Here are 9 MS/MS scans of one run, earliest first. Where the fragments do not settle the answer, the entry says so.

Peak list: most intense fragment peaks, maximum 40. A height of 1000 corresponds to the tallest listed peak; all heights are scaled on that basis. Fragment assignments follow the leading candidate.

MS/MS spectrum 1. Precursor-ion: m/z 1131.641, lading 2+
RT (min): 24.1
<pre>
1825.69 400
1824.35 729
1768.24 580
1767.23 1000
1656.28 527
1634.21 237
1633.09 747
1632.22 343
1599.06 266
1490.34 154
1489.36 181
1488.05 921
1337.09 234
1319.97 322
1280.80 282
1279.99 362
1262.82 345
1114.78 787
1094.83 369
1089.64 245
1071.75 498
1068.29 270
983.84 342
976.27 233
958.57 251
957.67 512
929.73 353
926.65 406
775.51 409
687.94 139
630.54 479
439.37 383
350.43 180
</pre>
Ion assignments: no ion series assigned
Potential peptides: none found
Precursor neutral mass: 2261.267 Da

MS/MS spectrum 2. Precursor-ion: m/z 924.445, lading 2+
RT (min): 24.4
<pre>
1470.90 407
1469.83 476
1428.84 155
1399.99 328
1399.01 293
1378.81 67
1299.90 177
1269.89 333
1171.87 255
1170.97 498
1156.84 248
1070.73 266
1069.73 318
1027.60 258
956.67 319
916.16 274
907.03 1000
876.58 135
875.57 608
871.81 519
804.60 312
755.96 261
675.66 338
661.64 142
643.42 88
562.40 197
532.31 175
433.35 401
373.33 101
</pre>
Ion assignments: 433.35 -> y4, 532.31 -> b4-NH3, 562.40 -> y5, 661.64 -> b5-NH3, 675.66 -> y6, 804.60 -> y7, 875.57 -> y8, 876.58 -> y8 M+1, 1027.60 -> b8-NH3, 1069.73 -> y9, 1070.73 -> y9 M+1, 1156.84 -> b9-NH3, 1170.97 -> y10, 1171.87 -> y10 M+1, 1299.90 -> y11, 1428.84 -> y12, 1469.83 -> b12-NH3, 1470.90 -> b12-NH3 M+1
Potential peptides:
- QKYEETH(+57.02)AELEASQK	favoured, 75%
Precursor neutral mass: 1846.875 Da

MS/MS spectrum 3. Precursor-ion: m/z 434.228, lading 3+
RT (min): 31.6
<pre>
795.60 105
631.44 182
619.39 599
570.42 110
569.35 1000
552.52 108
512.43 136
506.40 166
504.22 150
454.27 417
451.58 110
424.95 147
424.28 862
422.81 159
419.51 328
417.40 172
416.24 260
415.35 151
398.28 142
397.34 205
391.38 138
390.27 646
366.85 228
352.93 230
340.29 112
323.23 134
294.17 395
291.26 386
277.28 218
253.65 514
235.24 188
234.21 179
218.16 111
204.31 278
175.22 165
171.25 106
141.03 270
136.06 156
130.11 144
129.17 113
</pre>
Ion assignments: no ion series assigned
Potential peptides: no confident match
Precursor neutral mass: 1299.662 Da

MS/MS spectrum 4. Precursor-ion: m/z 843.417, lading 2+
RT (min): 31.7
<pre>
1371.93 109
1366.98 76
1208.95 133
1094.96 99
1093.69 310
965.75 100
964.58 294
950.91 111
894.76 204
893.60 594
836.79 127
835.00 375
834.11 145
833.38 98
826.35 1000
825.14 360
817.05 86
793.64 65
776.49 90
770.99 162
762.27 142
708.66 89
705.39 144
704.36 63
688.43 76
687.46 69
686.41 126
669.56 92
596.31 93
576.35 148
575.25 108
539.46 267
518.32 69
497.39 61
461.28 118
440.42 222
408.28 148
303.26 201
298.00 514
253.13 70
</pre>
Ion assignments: 303.26 -> y2, 440.42 -> y3, 461.28 -> b3-NH3, 539.46 -> y4, 575.25 -> b4-H2O, 576.35 -> b4-NH3, 686.41 -> y12 2+, 704.36 -> b5-H2O, 705.39 -> b5-NH3, 776.49 -> b6-NH3, 793.64 -> b6, 833.38 -> b7-NH3, 836.79 -> y7, 893.60 -> y8, 894.76 -> y8 M+1, 964.58 -> y9, 965.75 -> y9 M+1, 1093.69 -> y10, 1208.95 -> y11, 1371.93 -> y12
Potential peptides:
- QE(+57.02)YDEAGPSIVHRK	uncertain, 55%
- (+57.02)-QEYDEAGPSIVHRK	outside chance, 10%
These differ only in where the modification sits.
Precursor neutral mass: 1684.819 Da

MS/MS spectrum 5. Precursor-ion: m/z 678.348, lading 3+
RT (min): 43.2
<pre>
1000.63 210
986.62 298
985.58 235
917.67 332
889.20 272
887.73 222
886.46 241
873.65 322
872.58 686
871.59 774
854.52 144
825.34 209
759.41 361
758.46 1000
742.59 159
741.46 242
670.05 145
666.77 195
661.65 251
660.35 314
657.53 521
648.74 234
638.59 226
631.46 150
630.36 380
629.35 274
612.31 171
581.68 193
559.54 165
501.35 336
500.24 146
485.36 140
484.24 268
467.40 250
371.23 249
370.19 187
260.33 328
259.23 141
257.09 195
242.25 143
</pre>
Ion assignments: no ion series assigned
Potential peptides: no peptide assigned
Precursor neutral mass: 2032.022 Da

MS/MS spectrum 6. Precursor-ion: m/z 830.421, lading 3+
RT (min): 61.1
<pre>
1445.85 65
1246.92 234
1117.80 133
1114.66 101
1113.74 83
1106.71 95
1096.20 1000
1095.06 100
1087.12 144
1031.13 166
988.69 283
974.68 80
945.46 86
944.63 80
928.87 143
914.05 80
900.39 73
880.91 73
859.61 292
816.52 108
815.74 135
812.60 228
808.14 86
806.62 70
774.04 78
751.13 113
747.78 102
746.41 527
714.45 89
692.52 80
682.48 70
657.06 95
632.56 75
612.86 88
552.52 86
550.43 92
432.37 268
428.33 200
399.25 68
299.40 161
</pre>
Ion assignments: 432.37 -> y4, 550.43 -> y10-H2O 2+, 632.56 -> y6, 746.41 -> y7, 859.61 -> y8 or y15 2+, 974.68 -> y17 2+, 988.69 -> y9, 1031.13 -> y18 2+, 1117.80 -> y10, 1246.92 -> y11
Potential peptides:
- IK(+58.01)ELTERAEDEEEINAELTAK	uncertain, 40%
Precursor neutral mass: 2488.241 Da

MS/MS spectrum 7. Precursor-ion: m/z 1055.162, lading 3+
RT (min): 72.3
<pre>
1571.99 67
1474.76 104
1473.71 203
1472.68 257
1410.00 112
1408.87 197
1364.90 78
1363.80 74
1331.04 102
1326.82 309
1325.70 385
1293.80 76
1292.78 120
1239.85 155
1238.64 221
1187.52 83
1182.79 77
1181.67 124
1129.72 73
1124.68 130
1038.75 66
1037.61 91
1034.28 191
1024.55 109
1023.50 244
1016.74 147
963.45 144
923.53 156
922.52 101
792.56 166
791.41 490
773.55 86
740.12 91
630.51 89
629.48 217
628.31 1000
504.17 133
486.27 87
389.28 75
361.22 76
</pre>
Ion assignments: 389.28 -> b3, 486.27 -> b4-H2O, 504.17 -> b4, 628.31 -> y6, 629.48 -> y6 M+1, 740.12 -> b12 2+, 791.41 -> y7, 792.56 -> y7 M+1, 922.52 -> y8, 963.45 -> b16 2+, 1023.50 -> y9, 1024.55 -> y9 M+1, 1124.68 -> y10, 1181.67 -> y11, 1182.79 -> y11 M+1, 1238.64 -> y12, 1325.70 -> y13, 1326.82 -> y13 M+1, 1331.04 -> y24 2+, 1472.68 -> y14, 1473.71 -> y14 M+1
Potential peptides:
- C(+57.02)DIDIR(+0.98)KDLYANNVM(+15.99)SGGTTMYPGIADR	favoured, 75%
- C(+57.02)DIDIRKDLYANNVM(+15.99)SGGTTMYPGIADR selected as M+1	outside chance, 10%
- C(+57.02)DIDIRKDLYAN(+0.98)NVM(+15.99)SGGTTMYPGIADR	outside chance, 5%
Precursor neutral mass: 3162.464 Da

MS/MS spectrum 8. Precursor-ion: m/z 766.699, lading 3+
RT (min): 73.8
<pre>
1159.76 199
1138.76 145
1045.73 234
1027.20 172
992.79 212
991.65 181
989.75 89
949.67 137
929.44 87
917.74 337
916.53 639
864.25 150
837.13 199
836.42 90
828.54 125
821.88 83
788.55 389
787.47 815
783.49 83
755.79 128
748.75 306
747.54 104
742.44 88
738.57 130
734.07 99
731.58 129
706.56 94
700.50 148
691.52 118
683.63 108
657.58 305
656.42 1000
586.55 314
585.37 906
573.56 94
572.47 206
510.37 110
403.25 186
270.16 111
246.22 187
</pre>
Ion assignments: 246.22 -> y2, 585.37 -> y5, 586.55 -> y5 M+1, 656.42 -> y6, 657.58 -> y6 M+1, 700.50 -> b6, 747.54 -> b13-H2O 2+, 787.47 -> y7, 788.55 -> y7 M+1, 821.88 -> b14 2+, 828.54 -> b8, 864.25 -> y15 2+, 916.53 -> y8, 991.65 -> b9, 992.79 -> y18 2+, 1027.20 -> b18 2+
Potential peptides:
- WKAANEAGYFN(+0.98)EEMAPIEVK	uncertain, 60%
- WKAANEAGYFNEEMAPIEVK selected as M+1	outside chance, 15%
- WKAAN(+0.98)EAGYFNEEMAPIEVK	outside chance, 15%
Precursor neutral mass: 2297.075 Da

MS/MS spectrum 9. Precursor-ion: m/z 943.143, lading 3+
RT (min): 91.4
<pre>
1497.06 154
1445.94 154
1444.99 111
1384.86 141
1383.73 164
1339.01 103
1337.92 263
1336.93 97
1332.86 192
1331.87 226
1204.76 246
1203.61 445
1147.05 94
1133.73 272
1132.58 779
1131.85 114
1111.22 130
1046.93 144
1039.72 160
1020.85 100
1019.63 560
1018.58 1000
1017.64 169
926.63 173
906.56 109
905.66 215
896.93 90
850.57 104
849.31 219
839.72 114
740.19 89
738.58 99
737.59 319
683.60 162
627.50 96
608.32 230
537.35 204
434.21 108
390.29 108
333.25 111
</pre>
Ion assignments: 333.25 -> y3, 390.29 -> y4, 537.35 -> y5, 608.32 -> y6, 627.50 -> b6, 683.60 -> b13-H2O 2+, 737.59 -> y7, 738.58 -> y7 M+1, 839.72 -> b16-H2O 2+, 850.57 -> y8, 905.66 -> b17 2+, 1018.58 -> y10, 1019.63 -> y10 M+1, 1132.58 -> y11, 1133.73 -> y11 M+1, 1203.61 -> y12, 1204.76 -> y12 M+1, 1383.73 -> b13, 1384.86 -> b13 M+1
Potential peptides:
- DQTPGKGTLEDQIIQANPALEAFGN(+0.98)AK	probable, 85%
Mods: deamidation on N25; Elemental formula: C122H195N33O44; Calculated monoisotopic mass: 2826.4036 Da; Explained intensity: 64%; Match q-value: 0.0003; Precursor neutral mass: 2826.407 Da

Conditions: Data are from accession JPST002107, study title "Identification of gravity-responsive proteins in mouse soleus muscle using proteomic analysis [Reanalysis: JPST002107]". In terms of species, the sample is from Mus musculus. The digesting enzyme was trypsin. Instrument and fragmentation method: LTQ Orbitrap Elite, CID. Fragment tolerance: 0.5 m/z.